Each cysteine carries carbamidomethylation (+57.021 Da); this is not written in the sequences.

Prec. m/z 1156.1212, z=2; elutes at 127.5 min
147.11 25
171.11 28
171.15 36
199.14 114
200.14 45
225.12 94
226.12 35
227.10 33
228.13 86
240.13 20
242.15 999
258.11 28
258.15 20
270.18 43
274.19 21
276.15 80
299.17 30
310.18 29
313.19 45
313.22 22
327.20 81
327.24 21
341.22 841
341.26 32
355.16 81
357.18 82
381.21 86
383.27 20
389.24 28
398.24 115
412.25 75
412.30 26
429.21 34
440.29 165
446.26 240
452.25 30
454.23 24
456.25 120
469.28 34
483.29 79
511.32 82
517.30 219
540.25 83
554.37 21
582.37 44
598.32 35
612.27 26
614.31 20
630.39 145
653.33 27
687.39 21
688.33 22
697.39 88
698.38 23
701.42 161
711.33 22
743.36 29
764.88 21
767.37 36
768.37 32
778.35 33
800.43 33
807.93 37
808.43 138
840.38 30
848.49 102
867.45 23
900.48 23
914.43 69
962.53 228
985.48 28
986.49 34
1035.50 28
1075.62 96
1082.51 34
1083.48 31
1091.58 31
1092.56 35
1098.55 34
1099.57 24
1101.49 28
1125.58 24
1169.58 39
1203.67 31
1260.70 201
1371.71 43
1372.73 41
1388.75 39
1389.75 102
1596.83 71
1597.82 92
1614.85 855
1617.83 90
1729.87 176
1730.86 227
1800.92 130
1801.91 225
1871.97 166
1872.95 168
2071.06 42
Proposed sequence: IQVVAADPEQGQINFALAGLEK, 0.99
Elemental formula: C103H167N27O33
Monoisotopic mass: 2310.2220 Da
Precursor mass error: +2.5 ppm
Matched intensity: 77%
Cleavages seen: 20 of 21
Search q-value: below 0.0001
From protein: Ribonuclease R (vacB, Q6MQN7)
Position in protein: 620-641
Protein's organism: Bdellovibrio bacteriovorus
Measured neutral mass: 2310.228 Da
Order not fixed by the main ion series: P8-E9
Fragment annotation: y1 = 147.11, internal VA = 171.11, internal VV-CO = 171.15, internal VV = 199.14, internal QV-CO = 200.14, b2-NH3 = 225.12, internal PE = 227.10, internal QV = 228.13, b2 = 242.15, internal EQ = 258.11, y2-H2O = 258.15, internal VVA = 270.18, y2 = 276.15, internal GQI = 299.17, internal ALAG = 313.19, a3 = 313.22, internal QVV = 327.20, b3 = 341.22, internal PEQ = 355.16, internal VAAD = 357.18, y3 = 389.24, internal QVVA = 398.24, b4 = 440.29, y4 = 446.26, b5 = 511.32, y5 = 517.30, internal PEQGQ = 540.25, b6 = 582.37, y6 = 630.39, internal PEQGQI = 653.33, b7 = 697.39, y7 = 701.42, y15++ = 807.93, y8 = 848.49, y9 = 962.53, y10 = 1075.62, y21++ = 1099.57, y11 = 1203.67, y12 = 1260.70, y13-NH3 = 1371.71, y13 = 1388.75, y15-H2O = 1596.83, y15-NH3 = 1597.82, y15 = 1614.85, y16 = 1729.87, y16 M+1 = 1730.86, y17 = 1800.92, y17 M+1 = 1801.91, y18 = 1871.97

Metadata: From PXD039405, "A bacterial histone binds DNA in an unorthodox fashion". The sample: organism: Bdellovibrio bacteriovorus; material: cells; extract: whole cell extract; method: Q Exactive, HCD, 120 min gradient. Enzyme: trypsin. MS/MS fragmentation: HCD.